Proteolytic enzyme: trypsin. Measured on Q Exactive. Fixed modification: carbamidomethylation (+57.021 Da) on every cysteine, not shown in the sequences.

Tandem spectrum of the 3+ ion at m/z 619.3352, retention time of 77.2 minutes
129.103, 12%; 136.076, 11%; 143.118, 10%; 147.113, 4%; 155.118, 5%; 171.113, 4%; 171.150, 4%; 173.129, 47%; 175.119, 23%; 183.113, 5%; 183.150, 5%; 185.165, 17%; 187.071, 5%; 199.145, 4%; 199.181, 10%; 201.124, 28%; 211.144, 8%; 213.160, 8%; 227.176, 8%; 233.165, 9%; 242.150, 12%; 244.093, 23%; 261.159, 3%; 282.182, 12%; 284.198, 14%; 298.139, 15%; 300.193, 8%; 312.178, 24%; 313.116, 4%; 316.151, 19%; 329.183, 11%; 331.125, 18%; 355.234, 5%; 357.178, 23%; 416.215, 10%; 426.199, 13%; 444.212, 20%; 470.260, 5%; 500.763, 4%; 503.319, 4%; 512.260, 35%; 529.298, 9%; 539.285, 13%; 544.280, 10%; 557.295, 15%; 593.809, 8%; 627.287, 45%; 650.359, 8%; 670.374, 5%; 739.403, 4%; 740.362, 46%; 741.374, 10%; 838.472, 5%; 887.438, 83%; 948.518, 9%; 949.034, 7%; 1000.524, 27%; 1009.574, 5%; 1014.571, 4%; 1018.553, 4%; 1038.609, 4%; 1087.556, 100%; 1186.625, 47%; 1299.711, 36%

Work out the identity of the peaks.
143.118: int GI-CO | 171.113: int GI | 173.129: a2 | 175.119: y1 | 183.113: b2-H2O | 185.165: int LV-CO | 187.071: int DA | 199.181: int IL-CO | 201.124: b2 | 213.160: int LV | 227.176: int IL | 233.165: int LF-CO | 242.150: int AGI | 244.093: int DAG | 261.159: int LF | 282.182: int LVS-H2O | 284.198: int GIL | 298.139: b3-H2O | 300.193: int LVS | 312.178: y2 | 316.151: b3 | 331.125: int SDAG | 355.234: int AGIL | 357.178: int DAGI | 416.215: a5 | 426.199: b5-H2O | 444.212: b5 | 500.763: y8^2+ | 512.260: y4 | 529.298: a6 | 539.285: b6-H2O | 544.280: y9^2+ | 557.295: b6 | 593.809: y10^2+ | 627.287: y5 | 650.359: y11^2+ | 670.374: b7 | 740.362: y6 | 741.374: y6 isotope | 838.472: b9-H2O | 887.438: y7 | 1000.524: y8 | 1087.556: y9 | 1186.625: y10 | 1299.711: y11

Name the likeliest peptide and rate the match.
1. LSDAGILVSLFIDAEHR [very high, 99%]

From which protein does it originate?
Pyridoxine 5'-phosphate synthase (pdxJ, Q7N1X8), residues 123 to 139.

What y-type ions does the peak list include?
y1, y2, y4, y5, y6, y7, y8, y9, y10 and y11.

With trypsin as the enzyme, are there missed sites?
It has none.

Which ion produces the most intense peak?
The annotation at m/z 1087.556 is y9, which stands for the last 9 residues (SLFIDAEHR), charge 1+.